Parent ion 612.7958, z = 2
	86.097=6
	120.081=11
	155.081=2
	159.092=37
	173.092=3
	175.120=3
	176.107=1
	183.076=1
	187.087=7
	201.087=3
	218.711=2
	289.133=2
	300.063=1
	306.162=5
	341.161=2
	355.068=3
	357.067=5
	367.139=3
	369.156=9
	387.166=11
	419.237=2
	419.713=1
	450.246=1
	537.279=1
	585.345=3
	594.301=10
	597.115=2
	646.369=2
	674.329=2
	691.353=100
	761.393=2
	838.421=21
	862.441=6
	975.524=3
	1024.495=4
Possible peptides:
#1 EAWFPGSGAFR (99%)
Modified residues: none | Explained intensity: 80% | Bonds covered: 7 of 10 | Protein: Serine--tRNA ligase, cytoplasmic (SARS1, P49591) | Observed mass: 1223.577 Da | Residues whose order the peaks leave open: E1-A2, G8-F10
Fragment ions: 691.353 [y7] | 159.092 [immonium W] | 838.421 [y8] | 120.081 [immonium F] | 387.166 [b3] | 594.301 [y6] | 369.156 [b3-H2O] | 1024.495 [y9] | 201.087 [b2] | 175.120 [y1] | 173.092 [a2] | 155.081 [PG internal] | 674.329 [y7-NH3] | 183.076 [b2-H2O] | 419.713 [y8^2] | 450.246 [y4] | 537.279 [y5]

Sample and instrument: This sample is of Homo sapiens origin. Conditions of this sample: extract: MHC class I immunoprecipitated peptides. A protease was not used on the sample before the peptides were measured. The experiment used orbitrap as its mass spectrometer.